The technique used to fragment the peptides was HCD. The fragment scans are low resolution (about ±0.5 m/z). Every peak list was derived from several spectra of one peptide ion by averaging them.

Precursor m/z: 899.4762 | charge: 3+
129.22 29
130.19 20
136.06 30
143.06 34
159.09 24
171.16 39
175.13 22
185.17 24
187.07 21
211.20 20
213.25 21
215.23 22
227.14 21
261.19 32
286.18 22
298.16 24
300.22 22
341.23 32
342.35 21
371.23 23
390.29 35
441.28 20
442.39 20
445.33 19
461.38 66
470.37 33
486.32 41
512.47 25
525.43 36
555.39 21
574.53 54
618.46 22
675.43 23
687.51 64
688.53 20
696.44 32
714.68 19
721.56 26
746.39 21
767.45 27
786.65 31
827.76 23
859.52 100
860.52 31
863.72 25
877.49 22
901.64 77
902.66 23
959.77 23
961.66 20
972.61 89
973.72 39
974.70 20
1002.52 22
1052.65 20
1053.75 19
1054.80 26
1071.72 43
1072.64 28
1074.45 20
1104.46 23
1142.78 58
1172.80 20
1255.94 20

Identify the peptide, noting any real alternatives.
AVEADPYLPGADELLAVADVLLASQR [almost certain]

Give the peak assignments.
y1 175.13
y3 390.29
y4 461.38
y5 574.53
y6 687.51
y7 786.65
y8 901.64
y9 972.61
y10 1071.72
y11 1142.78
y12 1255.94
b2 171.16
b3 300.22
b4 371.23
b5 486.32
b7 746.39
b8 859.52
b14(2+) 721.56
a6 555.39
imm(Y) 136.06
y6 13C 688.53
b8 13C 860.52
y8 13C 902.66
y9 13C 973.72
y10 13C 1072.64

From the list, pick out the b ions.
b2, b3, b4, b5, b7, b8 and b14.